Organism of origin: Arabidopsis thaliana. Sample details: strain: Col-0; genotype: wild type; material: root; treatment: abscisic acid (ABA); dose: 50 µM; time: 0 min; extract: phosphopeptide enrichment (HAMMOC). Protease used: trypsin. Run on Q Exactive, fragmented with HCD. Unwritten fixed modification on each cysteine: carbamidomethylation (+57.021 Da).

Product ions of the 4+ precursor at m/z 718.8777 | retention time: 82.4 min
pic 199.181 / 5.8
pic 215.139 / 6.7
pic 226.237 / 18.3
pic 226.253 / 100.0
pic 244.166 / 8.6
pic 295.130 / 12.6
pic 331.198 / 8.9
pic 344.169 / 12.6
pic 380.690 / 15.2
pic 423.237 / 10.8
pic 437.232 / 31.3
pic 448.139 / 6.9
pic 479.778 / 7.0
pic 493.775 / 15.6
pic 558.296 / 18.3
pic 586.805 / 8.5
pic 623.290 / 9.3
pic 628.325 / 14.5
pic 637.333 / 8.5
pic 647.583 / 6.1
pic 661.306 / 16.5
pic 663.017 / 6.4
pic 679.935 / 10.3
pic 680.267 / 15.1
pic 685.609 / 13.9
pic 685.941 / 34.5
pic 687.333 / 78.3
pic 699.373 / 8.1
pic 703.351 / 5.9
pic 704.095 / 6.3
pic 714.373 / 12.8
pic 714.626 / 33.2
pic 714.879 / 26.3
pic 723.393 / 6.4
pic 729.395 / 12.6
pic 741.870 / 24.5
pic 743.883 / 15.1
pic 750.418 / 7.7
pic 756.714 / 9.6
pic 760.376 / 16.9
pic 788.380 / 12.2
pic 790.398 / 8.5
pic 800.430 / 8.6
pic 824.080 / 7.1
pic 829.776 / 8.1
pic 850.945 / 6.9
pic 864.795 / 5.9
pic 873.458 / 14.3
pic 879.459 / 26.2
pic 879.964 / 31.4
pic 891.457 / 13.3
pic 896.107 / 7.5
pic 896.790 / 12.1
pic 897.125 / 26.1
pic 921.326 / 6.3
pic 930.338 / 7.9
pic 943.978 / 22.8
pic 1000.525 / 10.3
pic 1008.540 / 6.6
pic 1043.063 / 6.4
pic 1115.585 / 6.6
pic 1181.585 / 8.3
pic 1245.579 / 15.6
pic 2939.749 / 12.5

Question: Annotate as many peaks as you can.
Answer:
internal-TL 215.139
y2 244.166
y3 331.198
y7^2 344.169
b7^2 380.690
b8^2 437.232
b9^2 493.775
b10^2 558.296
b11^2 586.805
y12^2 623.290
b12-18^2 628.325
b12^2 637.333
b6 661.306
y7 687.333
parent-18^4 714.373
parent-17^4 714.626
parent-17^4+i 714.879
b20^3 729.395
y14^2 743.883
b14^2 750.418
b7 760.376
y8 788.380
y15^2 800.430
y16^2 850.945
b8 873.458
y17^2 879.459
y17^2+i 879.964
y25^3 896.790
y25^3+i 897.125
y18^2 943.978
y19^2 1000.525
b19^2 1043.063
b10 1115.585
y12-64 1181.585
y12 1245.579

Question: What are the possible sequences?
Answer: ALSDHHVLLEGTLLKPNM[Oxidation]VTPGSDSPK - very strong